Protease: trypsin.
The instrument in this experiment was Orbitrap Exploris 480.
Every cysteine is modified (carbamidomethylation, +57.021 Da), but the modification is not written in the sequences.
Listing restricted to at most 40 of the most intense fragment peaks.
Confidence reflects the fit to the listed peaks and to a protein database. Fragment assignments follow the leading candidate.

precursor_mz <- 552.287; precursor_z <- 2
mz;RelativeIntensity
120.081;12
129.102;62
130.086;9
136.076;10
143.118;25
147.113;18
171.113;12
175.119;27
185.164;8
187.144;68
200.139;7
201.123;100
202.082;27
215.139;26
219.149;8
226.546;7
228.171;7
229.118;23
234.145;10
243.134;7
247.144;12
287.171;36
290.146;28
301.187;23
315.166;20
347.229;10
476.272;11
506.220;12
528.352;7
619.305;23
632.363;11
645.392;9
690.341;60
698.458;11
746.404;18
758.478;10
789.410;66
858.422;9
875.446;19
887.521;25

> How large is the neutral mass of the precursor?
1102.559 Da, where the mass equals 2 times (m/z − 1.00728).

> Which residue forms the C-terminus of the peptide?
R, that is, arginine.

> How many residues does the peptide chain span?
The peptide is 11 residues long.

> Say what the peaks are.
y1 175.119, b3 202.082, a4 287.171, y2 290.146, b4 315.166, y4 506.220, y5 619.305, y6 690.341, y7 789.410

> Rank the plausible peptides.
SGGIVAITDDR (near certain)